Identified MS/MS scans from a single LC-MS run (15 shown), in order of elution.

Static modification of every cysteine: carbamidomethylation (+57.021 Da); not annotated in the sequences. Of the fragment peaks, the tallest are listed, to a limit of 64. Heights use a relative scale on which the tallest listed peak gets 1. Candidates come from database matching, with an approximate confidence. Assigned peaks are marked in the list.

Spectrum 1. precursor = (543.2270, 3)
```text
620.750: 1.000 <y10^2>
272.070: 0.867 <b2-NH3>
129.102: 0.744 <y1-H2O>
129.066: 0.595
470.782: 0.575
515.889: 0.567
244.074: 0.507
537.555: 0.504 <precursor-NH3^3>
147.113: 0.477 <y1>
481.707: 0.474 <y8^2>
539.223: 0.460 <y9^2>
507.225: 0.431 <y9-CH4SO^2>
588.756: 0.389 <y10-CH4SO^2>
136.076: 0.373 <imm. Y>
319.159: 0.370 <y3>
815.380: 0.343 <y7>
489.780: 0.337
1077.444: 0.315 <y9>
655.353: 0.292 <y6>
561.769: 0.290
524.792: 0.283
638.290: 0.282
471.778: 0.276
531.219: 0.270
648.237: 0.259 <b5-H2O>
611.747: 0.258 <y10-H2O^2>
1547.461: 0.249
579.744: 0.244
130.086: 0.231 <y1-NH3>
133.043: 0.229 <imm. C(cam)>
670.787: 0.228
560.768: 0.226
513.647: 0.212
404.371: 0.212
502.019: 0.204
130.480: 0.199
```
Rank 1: QCVYDM[Oxidation]CAHKGDK - almost certain
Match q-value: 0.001

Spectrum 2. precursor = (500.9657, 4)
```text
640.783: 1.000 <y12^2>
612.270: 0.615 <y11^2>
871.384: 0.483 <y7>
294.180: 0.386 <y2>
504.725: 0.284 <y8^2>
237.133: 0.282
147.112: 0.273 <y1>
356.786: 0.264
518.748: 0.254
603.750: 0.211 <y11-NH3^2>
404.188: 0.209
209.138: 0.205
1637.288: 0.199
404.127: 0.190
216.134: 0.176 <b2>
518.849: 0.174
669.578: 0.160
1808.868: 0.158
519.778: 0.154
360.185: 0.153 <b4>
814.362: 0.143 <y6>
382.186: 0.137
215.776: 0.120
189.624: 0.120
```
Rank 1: SKGSSNCGGGTHGYNNEFK - highly likely
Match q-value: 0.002

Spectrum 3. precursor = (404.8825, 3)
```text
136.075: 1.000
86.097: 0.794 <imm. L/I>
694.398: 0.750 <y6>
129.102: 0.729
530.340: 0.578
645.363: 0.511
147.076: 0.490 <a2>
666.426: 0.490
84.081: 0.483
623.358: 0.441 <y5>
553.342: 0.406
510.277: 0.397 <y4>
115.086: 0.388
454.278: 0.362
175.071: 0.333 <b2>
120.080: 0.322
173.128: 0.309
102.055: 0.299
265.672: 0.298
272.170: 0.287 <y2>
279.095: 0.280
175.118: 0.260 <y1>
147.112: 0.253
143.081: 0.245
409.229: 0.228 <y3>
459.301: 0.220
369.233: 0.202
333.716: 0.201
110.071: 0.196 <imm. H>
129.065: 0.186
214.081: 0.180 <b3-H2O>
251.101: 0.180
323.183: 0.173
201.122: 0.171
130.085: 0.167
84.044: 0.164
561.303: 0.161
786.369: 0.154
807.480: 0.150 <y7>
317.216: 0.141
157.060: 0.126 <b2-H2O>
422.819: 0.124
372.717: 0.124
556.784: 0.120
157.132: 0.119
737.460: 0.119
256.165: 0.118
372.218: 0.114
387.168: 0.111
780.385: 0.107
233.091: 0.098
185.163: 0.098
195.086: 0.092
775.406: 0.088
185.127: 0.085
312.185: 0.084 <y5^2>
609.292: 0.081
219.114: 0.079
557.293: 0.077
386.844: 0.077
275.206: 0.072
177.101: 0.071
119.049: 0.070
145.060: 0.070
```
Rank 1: SSGSSLALTHPR - almost certain
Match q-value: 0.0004

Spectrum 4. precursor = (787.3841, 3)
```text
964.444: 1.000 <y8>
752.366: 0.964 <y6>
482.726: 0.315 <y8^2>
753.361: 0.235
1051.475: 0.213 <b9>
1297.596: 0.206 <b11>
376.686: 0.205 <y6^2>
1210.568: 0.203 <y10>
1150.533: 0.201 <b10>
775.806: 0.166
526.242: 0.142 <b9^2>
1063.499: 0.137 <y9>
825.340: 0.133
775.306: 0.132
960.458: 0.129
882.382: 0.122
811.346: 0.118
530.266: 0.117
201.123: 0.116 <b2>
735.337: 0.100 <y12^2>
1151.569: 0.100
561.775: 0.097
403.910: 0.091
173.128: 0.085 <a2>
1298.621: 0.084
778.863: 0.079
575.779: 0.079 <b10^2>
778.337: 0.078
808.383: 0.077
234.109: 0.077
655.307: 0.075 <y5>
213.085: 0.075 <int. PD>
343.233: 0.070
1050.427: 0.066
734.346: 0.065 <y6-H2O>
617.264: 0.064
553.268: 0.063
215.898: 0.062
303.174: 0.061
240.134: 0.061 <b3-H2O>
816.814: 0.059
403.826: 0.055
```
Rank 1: VTGLYKDNCVFVPDPHQNEK - highly likely
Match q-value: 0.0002

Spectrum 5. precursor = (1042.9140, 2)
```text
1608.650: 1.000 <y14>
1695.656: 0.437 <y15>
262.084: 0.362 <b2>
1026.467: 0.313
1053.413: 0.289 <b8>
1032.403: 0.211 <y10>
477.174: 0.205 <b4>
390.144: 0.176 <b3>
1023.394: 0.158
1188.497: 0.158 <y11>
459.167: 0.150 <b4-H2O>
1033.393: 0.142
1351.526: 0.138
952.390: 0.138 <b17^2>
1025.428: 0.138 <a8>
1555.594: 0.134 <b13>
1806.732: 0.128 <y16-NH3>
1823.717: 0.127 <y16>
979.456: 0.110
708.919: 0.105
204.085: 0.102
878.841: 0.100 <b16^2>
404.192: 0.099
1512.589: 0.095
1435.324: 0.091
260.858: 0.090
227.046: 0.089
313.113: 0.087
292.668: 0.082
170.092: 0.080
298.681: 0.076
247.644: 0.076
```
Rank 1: TCQSPCYRPSCGTGSGFY - highly likely
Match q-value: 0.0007

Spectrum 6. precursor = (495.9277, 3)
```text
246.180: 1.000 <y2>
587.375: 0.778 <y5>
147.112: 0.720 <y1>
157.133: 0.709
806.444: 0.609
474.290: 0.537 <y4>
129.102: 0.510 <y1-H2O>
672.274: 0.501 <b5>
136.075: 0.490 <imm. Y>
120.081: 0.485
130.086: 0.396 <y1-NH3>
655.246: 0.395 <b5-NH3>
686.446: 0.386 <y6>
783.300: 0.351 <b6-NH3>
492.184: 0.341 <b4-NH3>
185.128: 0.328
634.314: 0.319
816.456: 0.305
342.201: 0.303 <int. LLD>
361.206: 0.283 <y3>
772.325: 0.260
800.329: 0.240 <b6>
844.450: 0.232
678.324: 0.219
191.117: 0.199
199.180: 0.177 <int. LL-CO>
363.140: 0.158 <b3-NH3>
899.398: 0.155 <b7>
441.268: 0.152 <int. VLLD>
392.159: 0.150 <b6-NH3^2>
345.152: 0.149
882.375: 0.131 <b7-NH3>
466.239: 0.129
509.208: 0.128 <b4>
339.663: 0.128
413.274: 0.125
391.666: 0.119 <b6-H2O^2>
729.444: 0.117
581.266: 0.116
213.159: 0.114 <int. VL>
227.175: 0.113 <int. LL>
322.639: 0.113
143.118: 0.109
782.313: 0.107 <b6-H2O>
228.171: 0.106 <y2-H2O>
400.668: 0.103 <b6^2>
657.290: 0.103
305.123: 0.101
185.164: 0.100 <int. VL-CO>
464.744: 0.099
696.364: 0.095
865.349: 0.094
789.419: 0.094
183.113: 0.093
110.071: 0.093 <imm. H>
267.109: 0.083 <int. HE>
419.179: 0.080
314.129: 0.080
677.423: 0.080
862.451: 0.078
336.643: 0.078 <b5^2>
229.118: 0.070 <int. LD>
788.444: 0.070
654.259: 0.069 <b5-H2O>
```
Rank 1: QNHEYQVLLDVK - almost certain
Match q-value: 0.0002

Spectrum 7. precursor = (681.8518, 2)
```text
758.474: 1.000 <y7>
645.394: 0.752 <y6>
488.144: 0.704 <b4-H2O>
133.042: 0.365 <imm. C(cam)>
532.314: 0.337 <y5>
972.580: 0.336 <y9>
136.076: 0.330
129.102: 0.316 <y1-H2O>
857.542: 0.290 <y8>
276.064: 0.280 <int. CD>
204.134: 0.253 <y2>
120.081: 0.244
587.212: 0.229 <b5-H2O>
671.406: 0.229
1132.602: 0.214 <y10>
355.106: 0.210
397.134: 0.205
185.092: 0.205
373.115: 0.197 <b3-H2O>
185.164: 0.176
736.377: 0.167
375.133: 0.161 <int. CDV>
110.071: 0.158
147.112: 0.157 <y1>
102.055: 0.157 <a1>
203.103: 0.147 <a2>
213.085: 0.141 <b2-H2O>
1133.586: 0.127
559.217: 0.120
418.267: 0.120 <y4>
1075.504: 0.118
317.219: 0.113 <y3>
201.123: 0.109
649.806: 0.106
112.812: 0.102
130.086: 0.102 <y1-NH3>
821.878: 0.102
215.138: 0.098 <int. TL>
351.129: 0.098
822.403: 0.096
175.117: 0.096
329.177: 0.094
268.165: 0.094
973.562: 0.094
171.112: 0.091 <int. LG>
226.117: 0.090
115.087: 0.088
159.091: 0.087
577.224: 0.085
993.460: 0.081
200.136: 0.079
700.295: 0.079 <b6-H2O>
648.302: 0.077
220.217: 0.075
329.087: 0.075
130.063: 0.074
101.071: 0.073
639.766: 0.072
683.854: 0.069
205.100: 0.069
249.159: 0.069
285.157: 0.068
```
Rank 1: ETCDVIINTLGK - almost certain
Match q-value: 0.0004

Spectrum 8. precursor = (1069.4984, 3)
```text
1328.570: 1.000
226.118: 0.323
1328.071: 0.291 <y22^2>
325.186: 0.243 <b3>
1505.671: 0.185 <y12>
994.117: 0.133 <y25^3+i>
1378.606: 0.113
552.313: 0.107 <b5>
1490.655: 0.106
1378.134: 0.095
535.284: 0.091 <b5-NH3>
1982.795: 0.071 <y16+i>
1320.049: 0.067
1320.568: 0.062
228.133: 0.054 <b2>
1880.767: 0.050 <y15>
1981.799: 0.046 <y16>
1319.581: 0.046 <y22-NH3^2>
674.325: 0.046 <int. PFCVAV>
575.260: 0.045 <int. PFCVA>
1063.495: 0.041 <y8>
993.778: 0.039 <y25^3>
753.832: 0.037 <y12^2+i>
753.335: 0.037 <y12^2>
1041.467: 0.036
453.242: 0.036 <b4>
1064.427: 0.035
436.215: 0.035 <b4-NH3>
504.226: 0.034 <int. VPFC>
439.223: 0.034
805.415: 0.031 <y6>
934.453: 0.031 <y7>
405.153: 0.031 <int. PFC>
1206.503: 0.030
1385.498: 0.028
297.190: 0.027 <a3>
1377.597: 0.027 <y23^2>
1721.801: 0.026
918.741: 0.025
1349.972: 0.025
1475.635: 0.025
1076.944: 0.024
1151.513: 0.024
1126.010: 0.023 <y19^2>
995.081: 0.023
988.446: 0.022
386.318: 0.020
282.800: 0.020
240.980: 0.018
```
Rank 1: LNPQVPFCVAVTCSQPCNAEEKEQCLK - highly likely
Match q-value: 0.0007

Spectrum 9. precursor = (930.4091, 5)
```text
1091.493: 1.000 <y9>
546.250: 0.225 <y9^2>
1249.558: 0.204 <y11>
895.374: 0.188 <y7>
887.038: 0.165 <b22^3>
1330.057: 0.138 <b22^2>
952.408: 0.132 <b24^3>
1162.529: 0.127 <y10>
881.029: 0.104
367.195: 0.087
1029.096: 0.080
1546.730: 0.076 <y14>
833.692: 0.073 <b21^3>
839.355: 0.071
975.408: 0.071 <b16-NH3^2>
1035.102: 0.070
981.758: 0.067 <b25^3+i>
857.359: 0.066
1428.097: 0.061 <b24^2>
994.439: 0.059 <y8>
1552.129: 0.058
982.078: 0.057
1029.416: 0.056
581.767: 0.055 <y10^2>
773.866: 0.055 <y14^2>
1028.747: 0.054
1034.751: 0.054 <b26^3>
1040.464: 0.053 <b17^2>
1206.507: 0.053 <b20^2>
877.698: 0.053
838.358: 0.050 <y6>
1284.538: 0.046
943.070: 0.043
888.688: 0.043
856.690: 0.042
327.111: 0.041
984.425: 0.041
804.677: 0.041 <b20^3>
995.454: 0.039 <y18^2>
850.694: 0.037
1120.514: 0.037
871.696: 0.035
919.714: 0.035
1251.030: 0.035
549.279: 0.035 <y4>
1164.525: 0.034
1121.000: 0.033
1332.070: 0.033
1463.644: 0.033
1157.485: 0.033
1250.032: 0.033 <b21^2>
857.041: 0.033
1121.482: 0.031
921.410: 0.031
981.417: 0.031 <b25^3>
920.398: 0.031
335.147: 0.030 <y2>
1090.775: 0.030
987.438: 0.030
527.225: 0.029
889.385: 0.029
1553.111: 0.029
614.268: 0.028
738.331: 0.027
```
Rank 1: KPDFCPLQCPAHSHYQLCGDSCPVSCPSLSAPVGCETICR - highly likely
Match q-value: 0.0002

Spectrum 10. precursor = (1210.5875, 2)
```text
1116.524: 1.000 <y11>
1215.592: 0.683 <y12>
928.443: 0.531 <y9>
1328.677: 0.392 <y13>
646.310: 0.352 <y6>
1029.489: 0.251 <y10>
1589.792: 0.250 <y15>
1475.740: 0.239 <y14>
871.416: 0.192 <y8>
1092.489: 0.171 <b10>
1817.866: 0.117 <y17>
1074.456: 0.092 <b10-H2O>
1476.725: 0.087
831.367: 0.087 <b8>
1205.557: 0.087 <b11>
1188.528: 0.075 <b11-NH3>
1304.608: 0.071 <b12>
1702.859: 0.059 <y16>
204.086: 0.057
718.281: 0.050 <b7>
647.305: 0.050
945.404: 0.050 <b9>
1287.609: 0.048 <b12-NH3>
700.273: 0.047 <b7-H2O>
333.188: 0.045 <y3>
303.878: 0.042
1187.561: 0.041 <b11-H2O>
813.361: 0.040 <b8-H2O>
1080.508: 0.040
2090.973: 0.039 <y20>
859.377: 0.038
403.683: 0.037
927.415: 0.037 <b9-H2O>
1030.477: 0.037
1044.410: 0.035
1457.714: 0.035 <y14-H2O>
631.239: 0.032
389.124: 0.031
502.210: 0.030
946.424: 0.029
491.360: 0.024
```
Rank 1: SLESGEDLNFIVSTGPQPSESAR - almost certain
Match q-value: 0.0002

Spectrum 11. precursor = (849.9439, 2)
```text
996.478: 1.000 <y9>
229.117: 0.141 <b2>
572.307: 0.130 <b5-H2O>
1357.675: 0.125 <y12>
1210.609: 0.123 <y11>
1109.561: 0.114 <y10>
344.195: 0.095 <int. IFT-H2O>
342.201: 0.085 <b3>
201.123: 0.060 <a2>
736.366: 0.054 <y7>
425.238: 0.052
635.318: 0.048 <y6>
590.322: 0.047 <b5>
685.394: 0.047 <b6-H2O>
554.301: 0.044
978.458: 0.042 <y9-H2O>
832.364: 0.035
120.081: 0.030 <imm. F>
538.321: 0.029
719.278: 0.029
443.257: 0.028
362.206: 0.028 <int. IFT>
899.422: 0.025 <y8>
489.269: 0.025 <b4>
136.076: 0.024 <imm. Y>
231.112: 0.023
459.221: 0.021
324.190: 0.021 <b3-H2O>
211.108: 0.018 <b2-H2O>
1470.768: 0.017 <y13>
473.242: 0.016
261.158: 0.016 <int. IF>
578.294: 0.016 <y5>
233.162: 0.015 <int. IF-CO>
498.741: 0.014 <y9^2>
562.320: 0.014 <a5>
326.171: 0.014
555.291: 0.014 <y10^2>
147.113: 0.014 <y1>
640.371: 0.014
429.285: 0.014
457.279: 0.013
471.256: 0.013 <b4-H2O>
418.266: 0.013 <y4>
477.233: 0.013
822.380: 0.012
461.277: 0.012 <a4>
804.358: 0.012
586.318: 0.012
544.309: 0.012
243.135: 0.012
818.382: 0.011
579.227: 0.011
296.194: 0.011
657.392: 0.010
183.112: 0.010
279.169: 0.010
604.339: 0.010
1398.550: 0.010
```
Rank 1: EVIFTIPYTGCGTIK - almost certain
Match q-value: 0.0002

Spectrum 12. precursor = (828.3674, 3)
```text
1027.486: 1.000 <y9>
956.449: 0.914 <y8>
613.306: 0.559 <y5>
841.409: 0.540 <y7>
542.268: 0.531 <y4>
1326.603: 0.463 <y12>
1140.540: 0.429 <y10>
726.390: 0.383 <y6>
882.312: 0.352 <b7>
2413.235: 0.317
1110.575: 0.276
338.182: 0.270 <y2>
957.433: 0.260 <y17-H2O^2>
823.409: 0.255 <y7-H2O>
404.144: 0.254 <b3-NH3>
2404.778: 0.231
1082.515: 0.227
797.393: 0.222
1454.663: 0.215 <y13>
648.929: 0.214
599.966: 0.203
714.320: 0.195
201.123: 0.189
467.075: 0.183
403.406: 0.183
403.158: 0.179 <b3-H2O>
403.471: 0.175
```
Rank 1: QYEMDSQFQGELADDLAGFYR - highly likely
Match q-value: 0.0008

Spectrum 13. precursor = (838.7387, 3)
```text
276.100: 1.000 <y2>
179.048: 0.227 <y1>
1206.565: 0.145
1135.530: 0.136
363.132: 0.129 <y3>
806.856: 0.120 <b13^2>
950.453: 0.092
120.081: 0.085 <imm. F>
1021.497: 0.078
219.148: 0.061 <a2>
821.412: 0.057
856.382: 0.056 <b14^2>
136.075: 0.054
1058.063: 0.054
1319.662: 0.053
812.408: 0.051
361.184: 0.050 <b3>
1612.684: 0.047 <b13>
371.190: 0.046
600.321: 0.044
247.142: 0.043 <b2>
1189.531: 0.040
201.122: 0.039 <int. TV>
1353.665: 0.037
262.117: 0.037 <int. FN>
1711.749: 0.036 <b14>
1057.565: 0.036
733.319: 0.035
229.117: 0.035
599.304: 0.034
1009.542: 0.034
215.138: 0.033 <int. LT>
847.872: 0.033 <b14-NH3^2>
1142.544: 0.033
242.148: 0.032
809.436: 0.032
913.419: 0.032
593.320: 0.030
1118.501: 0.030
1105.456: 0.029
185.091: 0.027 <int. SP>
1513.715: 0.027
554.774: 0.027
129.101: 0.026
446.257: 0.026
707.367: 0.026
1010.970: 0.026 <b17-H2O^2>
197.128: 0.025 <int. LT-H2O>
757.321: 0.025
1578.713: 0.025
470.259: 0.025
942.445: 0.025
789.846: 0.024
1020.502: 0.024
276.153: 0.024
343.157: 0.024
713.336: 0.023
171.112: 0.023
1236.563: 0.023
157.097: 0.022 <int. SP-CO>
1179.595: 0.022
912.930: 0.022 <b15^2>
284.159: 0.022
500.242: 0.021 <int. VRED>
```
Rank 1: VFNFCSQETVREDVLLTLSPC - highly likely
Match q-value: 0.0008

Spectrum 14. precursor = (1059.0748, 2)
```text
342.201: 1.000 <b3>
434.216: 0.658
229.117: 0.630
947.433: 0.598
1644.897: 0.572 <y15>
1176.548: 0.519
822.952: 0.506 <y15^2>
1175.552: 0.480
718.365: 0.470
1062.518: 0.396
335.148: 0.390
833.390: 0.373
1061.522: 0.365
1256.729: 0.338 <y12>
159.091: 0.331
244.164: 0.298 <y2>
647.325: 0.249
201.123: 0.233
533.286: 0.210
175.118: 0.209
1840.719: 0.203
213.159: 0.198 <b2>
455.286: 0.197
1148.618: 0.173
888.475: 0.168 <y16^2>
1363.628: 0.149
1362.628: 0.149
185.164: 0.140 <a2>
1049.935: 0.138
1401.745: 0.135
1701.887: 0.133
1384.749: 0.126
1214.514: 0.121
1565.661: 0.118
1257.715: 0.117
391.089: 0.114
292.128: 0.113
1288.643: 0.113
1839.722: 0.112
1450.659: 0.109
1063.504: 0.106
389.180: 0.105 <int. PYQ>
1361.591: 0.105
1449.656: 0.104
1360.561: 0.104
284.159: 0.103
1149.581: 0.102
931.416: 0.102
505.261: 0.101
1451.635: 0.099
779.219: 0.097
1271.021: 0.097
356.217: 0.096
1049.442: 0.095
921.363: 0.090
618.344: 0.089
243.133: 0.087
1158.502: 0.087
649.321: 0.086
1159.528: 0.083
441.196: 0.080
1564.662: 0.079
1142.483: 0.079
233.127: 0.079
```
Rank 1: VLEMPYQGGELSMVILLPK - highly likely
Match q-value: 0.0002
Likely also present: VEILYQGSWGTVCDDSWDTKDANVVCR [z=3] - 175.118 y1 | 229.117 b2 | 335.148 y2 | 434.216 y3 | 455.286 b4 | 533.286 y4 | 618.344 b5 | 647.325 y5 | 718.365 y6 | 833.390 y7 | 1363.628 y11 | 1450.659 y12

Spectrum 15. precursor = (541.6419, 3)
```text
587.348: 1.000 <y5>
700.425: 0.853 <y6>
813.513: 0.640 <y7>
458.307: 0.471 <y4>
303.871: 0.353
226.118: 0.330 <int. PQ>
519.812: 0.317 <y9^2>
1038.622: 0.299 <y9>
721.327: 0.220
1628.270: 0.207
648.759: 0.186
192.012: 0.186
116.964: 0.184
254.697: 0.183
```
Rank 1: ADGLDIPQLLEAVLR - highly likely
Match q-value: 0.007

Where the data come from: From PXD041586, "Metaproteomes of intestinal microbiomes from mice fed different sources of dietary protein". Experimental condition: strain: C57BL/6J; material: feces; treatment: 20% casein protein diet. The protein sample was treated with trypsin for digestion. Measured on Q Exactive HF (HCD).